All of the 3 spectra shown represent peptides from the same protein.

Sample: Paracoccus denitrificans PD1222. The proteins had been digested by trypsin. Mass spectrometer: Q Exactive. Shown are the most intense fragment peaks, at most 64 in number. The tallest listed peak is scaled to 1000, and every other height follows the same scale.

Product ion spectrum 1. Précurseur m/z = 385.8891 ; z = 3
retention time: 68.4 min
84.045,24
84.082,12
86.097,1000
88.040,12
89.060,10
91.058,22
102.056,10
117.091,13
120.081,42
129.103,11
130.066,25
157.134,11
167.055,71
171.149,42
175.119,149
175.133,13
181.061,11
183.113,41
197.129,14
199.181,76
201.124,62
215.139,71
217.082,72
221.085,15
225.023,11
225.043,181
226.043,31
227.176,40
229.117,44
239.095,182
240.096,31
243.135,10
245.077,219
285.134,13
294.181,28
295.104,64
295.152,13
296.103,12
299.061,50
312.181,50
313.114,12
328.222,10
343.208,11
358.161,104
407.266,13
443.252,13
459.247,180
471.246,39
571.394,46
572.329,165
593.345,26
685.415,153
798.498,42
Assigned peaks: [(175.119, "y1 +R"), (312.181, "y2 +H"), (459.247, "y3 +F"), (572.329, "y4 +I"), (685.415, "y5 +I"), (343.208, "y5^2+"), (798.498, "y6 +I"), (229.117, "b2 +LD"), (358.161, "b3 +E"), (471.246, "b4 +I"), (295.152, "y2-17"), (201.124, "a2"), (443.252, "a4"), (199.181, "internal II-28"), (215.139, "internal EI-28"), (217.082, "internal DE-28"), (227.176, "internal II"), (243.135, "internal EI"), (245.077, "internal DE"), (285.134, "internal FH"), (84.045, "immonium E-18"), (86.097, "immonium L/I"), (88.040, "immonium D"), (102.056, "immonium E"), (120.081, "immonium F")]
Suggested sequence: LDEIIIFHR
Confidence in the match: 99%
Could also be: -

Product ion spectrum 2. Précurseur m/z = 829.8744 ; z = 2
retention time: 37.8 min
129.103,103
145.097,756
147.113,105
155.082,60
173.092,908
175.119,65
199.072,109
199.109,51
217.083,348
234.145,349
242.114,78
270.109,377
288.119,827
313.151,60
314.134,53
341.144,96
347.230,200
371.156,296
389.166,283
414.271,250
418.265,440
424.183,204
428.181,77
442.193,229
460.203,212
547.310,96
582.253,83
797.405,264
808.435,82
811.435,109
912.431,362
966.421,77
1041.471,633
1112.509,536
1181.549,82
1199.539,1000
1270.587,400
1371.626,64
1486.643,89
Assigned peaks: [(147.113, "y1 +K"), (234.145, "y2 +S"), (347.230, "y3 +L"), (418.265, "y4 +A"), (547.310, "y5 +E"), (797.405, "y7 +SY"), (912.431, "y8 +D"), (1041.471, "y9 +E"), (1112.509, "y10 +A"), (1199.539, "y11 +S"), (1270.587, "y12 +A"), (1371.626, "y13 +T"), (1486.643, "y14 +D"), (173.092, "b2 +TA"), (288.119, "b3 +D"), (389.166, "b4 +T"), (460.203, "b5 +A"), (129.103, "y1-18"), (155.082, "b2-18"), (270.109, "b3-18"), (371.156, "b4-18"), (442.193, "b5-18"), (145.097, "a2"), (199.072, "internal DT-18"), (217.083, "internal DT")]
Suggested sequence: TADTASAEDSYEALSK
Confidence in the match: 99%
Could also be: -

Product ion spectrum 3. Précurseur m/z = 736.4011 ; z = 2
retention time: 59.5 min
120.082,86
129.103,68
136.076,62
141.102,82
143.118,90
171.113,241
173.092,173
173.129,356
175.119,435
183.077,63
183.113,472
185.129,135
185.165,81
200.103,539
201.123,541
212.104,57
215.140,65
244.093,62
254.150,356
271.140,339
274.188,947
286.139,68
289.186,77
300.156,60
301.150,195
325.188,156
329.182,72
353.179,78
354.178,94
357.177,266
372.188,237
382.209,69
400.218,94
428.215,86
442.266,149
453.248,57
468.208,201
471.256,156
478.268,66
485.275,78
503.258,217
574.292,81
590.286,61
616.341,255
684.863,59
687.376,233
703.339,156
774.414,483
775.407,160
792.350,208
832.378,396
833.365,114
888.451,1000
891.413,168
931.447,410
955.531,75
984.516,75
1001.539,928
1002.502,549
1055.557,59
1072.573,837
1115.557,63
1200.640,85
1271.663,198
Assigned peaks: [(175.119, "y1 +R"), (274.188, "y2 +V"), (503.258, "y4 +ND"), (616.341, "y5 +I"), (687.376, "y6 +A"), (774.414, "y7 +S"), (888.451, "y8 +N"), (1001.539, "y9 +L"), (1072.573, "y10 +A"), (1200.640, "y11 +Q"), (1271.663, "y12 +A"), (201.123, "b2 +VT"), (400.218, "b4 +AQ"), (471.256, "b5 +A"), (372.188, "y3-17"), (984.516, "y9-17"), (1055.557, "y10-17"), (183.113, "b2-18"), (254.150, "b3-18"), (382.209, "b4-18"), (453.248, "b5-18"), (173.129, "a2"), (173.092, "internal TA"), (185.129, "internal AL"), (200.103, "internal AQ"), (271.140, "internal AQA"), (301.150, "internal TAQ")]
Suggested sequence: VTAQALNSAINDVR
Confidence in the match: 90%
Could also be: -

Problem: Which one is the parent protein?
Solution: Chaperone protein ClpB (clpB, A1AY35).

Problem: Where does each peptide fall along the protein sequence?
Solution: VTAQALNSAINDVR (131-144), TADTASAEDSYEALSK (148-163), LDEIIIFHR (755-763).

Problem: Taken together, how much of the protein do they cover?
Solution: Of the 875 residues in the protein, the peptides cover 39, or 4%.